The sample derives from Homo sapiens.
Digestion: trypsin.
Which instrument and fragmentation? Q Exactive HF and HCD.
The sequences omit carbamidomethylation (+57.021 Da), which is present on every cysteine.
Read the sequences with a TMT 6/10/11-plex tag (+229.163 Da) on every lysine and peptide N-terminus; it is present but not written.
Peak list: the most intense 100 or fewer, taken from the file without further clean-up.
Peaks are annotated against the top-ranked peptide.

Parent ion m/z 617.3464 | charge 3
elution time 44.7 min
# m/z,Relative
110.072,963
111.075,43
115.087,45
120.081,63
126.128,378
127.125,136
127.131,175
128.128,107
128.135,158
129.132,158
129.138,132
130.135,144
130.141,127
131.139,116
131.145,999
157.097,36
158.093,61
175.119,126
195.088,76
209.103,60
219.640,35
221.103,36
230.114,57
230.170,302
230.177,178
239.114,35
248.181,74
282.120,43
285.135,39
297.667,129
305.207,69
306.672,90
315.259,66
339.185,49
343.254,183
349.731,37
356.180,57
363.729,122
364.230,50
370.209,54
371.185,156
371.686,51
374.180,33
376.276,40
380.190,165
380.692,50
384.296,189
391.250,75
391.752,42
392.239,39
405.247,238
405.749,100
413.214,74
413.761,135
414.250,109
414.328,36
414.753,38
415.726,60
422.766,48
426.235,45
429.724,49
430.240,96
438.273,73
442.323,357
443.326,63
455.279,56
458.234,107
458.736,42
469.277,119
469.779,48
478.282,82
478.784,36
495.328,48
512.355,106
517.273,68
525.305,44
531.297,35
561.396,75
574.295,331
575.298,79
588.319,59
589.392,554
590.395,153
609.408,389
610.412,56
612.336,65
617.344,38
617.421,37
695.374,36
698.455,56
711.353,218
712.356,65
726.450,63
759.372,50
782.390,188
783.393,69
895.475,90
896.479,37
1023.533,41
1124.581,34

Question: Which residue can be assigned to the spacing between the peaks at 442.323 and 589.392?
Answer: The gap is 147.069, which matches phenylalanine (F), residue mass 147.068.

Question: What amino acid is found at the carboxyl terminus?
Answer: Arginine, R.

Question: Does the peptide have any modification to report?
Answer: None to report.

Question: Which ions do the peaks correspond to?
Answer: y1 +R 175.119; y4 +PTG 430.240; y5 +S 517.273; y6 +G 574.295; y7 +H 711.353; y7^2 356.180; y8 +A 782.390; y9 +L 895.475; y10 +Q 1023.533; y11 +T 1124.581; b1 +L 343.254; b2 +V 442.323; b3 +F 589.392; b4 +H 726.450; b4^2 363.729; b5^2 +T 414.250; b6^2 +Q 478.282; y1-17 158.093; y4-17 413.214; b5-18^2 405.247; b6-18^2 469.277; a1 315.259; a2 414.328; a3 561.396; a4 698.455; p^3 617.344; internal-HG 195.088; internal-AH 209.103; internal-HT-18 221.103; internal-TQ 230.114; internal-HT 239.114; internal-HGS 282.120; internal-FH 285.135; imm(H) 110.072; imm(F) 120.081; cleaved tag 230.170; reporter 126.128; reporter 127.125; reporter 127.131; reporter 128.128; reporter 128.135; reporter 129.132; reporter 129.138; reporter 130.135; reporter 130.141; reporter 131.139; reporter 131.145; imm(H) M+1 111.075; b4^2 M+1 364.230; b5-18^2 M+1 405.749; b5^2 M+1 414.753; b2 M+1 443.326; b6-18^2 M+1 469.779; b6^2 M+1 478.784; y6 M+1 575.298; b3 M+1 590.395; y7 M+1 712.356; y8 M+1 783.393; y9 M+1 896.479

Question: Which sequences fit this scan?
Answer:
* LVFHTQLAHGSPTGR, high

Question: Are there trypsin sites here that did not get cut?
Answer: No missed cleavages.